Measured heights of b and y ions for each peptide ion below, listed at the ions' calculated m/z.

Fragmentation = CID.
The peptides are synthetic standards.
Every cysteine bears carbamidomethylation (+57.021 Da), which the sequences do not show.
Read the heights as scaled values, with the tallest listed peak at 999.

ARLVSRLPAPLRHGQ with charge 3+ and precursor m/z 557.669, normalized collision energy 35
171.082 5 y3^2
171.118 5 b3^2
204.098 5 y2
220.653 5 b4^2
228.146 137 b2
249.133 22 y4^2
264.169 13 b5^2
341.157 134 y3
341.230 134 b3
342.219 531 b6^2
354.201 195 y6^2
398.761 166 b7^2
438.246 164 y8^2
440.298 113 b4
447.288 282 b8^2
482.806 379 b9^2
494.788 115 y9^2
497.258 130 y4
527.330 193 b5
531.333 390 b10^2
610.342 58 y5
616.355 203 y11^2
665.889 573 y12^2
665.925 573 b12^2
683.431 31 b6
707.395 531 y6
722.431 999 y13^2
734.455 40 b13^2
762.965 680 b14^2
778.432 145 y7
796.515 25 b7
800.481 30 y14^2
875.485 355 y8
893.568 3 b8
964.605 23 b9
988.569 77 y9
1174.742 9 b11

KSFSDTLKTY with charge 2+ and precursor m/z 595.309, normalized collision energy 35
182.081 53 y1
216.134 19 b2
283.129 368 y2
283.134 368 b5^2
313.181 1 y5^2
363.203 11 b3
390.200 2 b7^2
411.224 105 y3
414.211 33 y7^2
450.235 13 b4
454.248 17 b8^2
487.745 66 y8^2
504.772 610 b9^2
524.308 25 y4
531.261 5 y9^2
565.262 189 b5
625.356 112 y5
666.309 43 b6
740.383 34 y6
779.393 424 b7
827.415 63 y7
907.488 999 b8
974.483 87 y8
1008.536 15 b9
1061.515 291 y9

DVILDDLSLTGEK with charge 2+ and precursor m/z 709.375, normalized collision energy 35
215.103 56 b2
276.155 15 y2
328.187 260 b3
333.177 141 y3
374.216 8 y7^2
434.225 203 y4
441.271 188 b4
489.243 19 y9^2
547.309 168 y5
556.298 132 b5
602.327 534 y11^2
634.341 430 y6
651.861 51 y12^2
671.325 138 b6
747.425 120 y7
784.409 231 b7
862.452 233 y8
871.441 131 b8
977.479 999 y9
984.525 62 b9
1085.573 132 b10
1090.563 806 y10
1142.594 22 b11
1203.647 217 y11
1271.637 79 b12
1302.715 2 y12

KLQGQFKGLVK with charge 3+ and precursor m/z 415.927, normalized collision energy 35
147.113 40 y1
180.136 1 y3^2
208.647 2 y4^2
242.186 21 b2
246.181 3 y2
272.694 2 y5^2
346.229 1 y6^2
351.700 5 b6^2
359.265 56 y3
410.258 999 y7^2
415.748 4 b7^2
427.266 6 b4
444.259 47 b8^2
500.801 42 b9^2
502.798 7 y9^2
544.382 1 y5
550.335 197 b10^2
555.325 4 b5
559.340 101 y10^2
691.450 1 y6
702.393 4 b6
887.510 9 b8
1000.594 4 b9

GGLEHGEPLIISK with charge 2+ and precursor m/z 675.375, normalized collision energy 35
228.134 33 b3
234.145 256 y2
347.229 389 y3
357.177 39 b4
400.250 2 y7^2
445.722 37 b9^2
460.313 160 y4
494.236 459 b5
497.290 986 y9^2
502.264 194 b10^2
551.257 151 b6
558.806 81 b11^2
561.811 192 y10^2
573.397 12 y5
602.322 56 b12^2
618.353 124 y11^2
646.864 74 y12^2
670.450 194 y6
680.300 112 b7
777.353 22 b8
799.492 161 y7
856.514 999 y8
890.437 225 b9
993.573 496 y9
1003.521 836 b10
1116.605 727 b11
1122.615 46 y10
1203.637 103 b12

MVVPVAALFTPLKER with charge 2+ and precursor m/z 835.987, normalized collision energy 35
304.162 9 y2
330.185 28 b3
427.237 16 b4
432.257 14 y3
445.758 2 y7^2
502.300 7 y8^2
526.306 14 b5
537.819 14 y9^2
545.341 6 y4
573.338 77 y10^2
597.343 35 b6
622.872 6 y11^2
642.393 132 y5
668.380 30 b7
671.398 999 y12^2
684.410 11 b13^2
720.932 371 y13^2
743.441 154 y6
748.931 1 b14^2
770.466 23 y14^2
781.464 43 b8
890.509 254 y7
928.532 35 b9
1003.594 172 y8
1029.580 20 b10
1074.631 185 y9
1126.633 4 b11
1145.668 124 y10
1239.717 3 b12
1244.736 23 y11
1341.789 268 y12
1367.812 1 b13
1440.857 13 y13
1496.854 23 b14
1539.926 1 y14

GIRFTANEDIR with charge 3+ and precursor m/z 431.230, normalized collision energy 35
144.605 2 y2^2
164.111 1 b3^2
171.113 26 b2
175.119 83 y1
202.119 5 y3^2
237.645 3 b4^2
266.640 31 y4^2
288.169 572 b5^2
288.203 572 y2
323.661 999 y5^2
323.687 999 b6^2
327.214 43 b3
359.180 102 y6^2
380.709 215 b7^2
403.230 555 y3
445.230 174 b8^2
474.282 43 b4
483.238 19 y8^2
502.743 478 b9^2
532.273 559 y4
559.285 33 b10^2
561.289 265 y9^2
575.330 114 b5
617.831 4 y10^2
646.315 918 y5
646.367 918 b6
717.353 39 y6
760.410 58 b7
818.400 3 y7
889.453 2 b8
1004.480 3 b9
1117.564 1 b10

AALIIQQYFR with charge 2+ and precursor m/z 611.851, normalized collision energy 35
369.250 514 b4
371.188 11 y5^2
482.334 328 b5
484.272 87 y7^2
485.251 322 y3
576.332 20 y9^2
610.392 1 b6
613.309 34 y4
738.451 166 b7
741.368 877 y5
854.452 999 y6
901.514 262 b8
967.536 315 y7
1048.583 153 b9
1080.620 34 y8
1151.657 1 y9

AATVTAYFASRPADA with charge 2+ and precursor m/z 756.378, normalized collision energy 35
244.129 2 b3
276.119 6 y3
343.198 5 b4
344.175 1 y7^2
373.172 504 y4
444.245 7 b5
499.241 6 y9^2
515.282 14 b6
529.273 100 y5
570.296 47 b11^2
585.283 9 y11^2
616.305 85 y6
654.341 145 b13^2
678.346 22 b7
685.341 35 y13^2
687.342 58 y7
711.854 185 b14^2
825.414 15 b8
834.410 67 y8
896.451 31 b9
983.483 42 b10
997.474 59 y9
1068.511 21 y10
1139.584 999 b11
1169.559 24 y11
1236.637 1 b12
1268.627 3 y12
1307.674 10 b13
1369.675 1 y13
1422.701 1 b14